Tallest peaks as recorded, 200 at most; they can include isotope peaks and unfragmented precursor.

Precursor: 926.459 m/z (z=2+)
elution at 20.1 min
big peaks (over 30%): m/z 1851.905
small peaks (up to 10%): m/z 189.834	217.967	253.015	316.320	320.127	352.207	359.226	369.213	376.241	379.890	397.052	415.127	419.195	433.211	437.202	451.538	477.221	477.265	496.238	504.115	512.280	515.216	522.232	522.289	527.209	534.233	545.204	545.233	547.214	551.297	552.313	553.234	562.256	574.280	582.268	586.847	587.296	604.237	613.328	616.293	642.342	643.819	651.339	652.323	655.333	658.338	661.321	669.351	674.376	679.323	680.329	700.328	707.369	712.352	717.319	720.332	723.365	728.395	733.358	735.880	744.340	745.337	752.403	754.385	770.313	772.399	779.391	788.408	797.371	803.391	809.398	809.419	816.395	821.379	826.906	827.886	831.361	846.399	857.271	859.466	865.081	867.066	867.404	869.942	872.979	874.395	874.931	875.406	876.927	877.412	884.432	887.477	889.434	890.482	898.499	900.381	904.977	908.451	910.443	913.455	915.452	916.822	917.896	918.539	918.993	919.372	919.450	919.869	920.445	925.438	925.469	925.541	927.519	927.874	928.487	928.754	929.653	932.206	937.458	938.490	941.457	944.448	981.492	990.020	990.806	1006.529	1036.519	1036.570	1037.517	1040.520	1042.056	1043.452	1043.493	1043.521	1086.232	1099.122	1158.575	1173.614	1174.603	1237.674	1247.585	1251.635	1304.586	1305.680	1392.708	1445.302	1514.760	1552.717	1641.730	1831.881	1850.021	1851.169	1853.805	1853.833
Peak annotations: y4 = 552.313, y5 +C(cam) = 712.352, y6 +P = 809.398, y7 +Q = 937.458, y8 +V = 1036.519, y9^2 +H = 587.296, y11^2 +YE = 733.358, y12 +S = 1552.717, y14^2 +IS = 876.927, b6 = 679.323, b7 +H = 816.395, b8 +V = 915.452, b9 +Q = 1043.521, y7-H2O = 919.450, y7-NH3 = 920.445, b4-H2O = 369.213, b6-H2O = 661.321, a6 = 651.339, parent = 1851.905, y8 13C = 1037.517
Ranking:
1. VISSYEHVQPC(cam)YITR, fairly high
Mods: carbamidomethylation on C11
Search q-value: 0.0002
Source protein: Keratin, type I cytoskeletal 39 (Krt39, Q6IFX4)
Position in protein: 464-478

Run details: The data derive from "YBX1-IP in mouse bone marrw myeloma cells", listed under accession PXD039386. The origin of the sample is Mus musculus. The sample: material: bone marrow myeloma cells; treatment: immunoprecipitation with anti-YBX1 antibody; extract: YBX1 immunoprecipitate, in-gel trypsin digest. The digest was prepared with trypsin. Spectra were recorded on Q Exactive HF using CID fragmentation.